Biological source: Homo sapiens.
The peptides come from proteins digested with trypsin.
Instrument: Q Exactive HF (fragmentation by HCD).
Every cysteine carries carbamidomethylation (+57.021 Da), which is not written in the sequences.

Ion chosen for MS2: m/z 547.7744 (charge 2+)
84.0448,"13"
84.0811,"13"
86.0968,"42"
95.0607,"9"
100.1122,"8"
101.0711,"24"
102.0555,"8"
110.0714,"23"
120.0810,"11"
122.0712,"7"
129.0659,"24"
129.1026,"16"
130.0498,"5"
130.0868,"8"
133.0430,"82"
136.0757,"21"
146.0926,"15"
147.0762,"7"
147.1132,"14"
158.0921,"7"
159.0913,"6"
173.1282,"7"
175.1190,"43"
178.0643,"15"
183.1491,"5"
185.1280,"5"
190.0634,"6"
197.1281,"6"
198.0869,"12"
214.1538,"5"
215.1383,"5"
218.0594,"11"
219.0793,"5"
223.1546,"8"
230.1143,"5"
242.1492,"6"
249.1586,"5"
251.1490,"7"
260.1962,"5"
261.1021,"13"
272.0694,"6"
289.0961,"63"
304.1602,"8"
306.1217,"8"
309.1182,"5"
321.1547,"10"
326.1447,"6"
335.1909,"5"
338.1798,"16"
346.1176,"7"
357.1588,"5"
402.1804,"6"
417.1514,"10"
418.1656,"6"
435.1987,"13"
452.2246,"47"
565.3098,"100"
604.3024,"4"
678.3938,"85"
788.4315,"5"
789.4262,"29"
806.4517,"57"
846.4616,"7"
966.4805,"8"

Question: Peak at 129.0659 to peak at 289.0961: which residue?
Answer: The distance between the peaks is 160.0302, which fits the residue mass of cysteine (C) with carbamidomethylation, 160.0306.

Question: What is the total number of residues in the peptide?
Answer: 9 residues.

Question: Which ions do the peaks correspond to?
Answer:
* 84.0448 = immonium Q-NH3
* 86.0968 = immonium L/I
* 101.0711 = a2+
* 129.0659 = b2+
* 133.0430 = immonium C(cam)
* 136.0757 = immonium Y
* 158.0921 = y1-NH3+
* 175.1190 = y1+
* 190.0634 = internal GC-CO
* 214.1538 = internal QI-CO
* 218.0594 = internal GC
* 242.1492 = internal QI
* 261.1021 = a3+
* 289.0961 = b3+
* 321.1547 = y2-NH3+
* 338.1798 = y2+
* 346.1176 = internal GCQ
* 402.1804 = internal CQI
* 417.1514 = b4+
* 435.1987 = y3-NH3+
* 452.2246 = y3+
* 565.3098 = y4+
* 678.3938 = y5+
* 789.4262 = y6-NH3+
* 806.4517 = y6+
* 966.4805 = y7+

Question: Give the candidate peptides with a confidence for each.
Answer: AGCQIINYR (very strong, 99%)

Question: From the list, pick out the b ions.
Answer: b2, b3 and b4.

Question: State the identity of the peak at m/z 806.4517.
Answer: The annotation at m/z 806.4517 is y6+, which stands for the last 6 residues (QIINYR), charge 1+.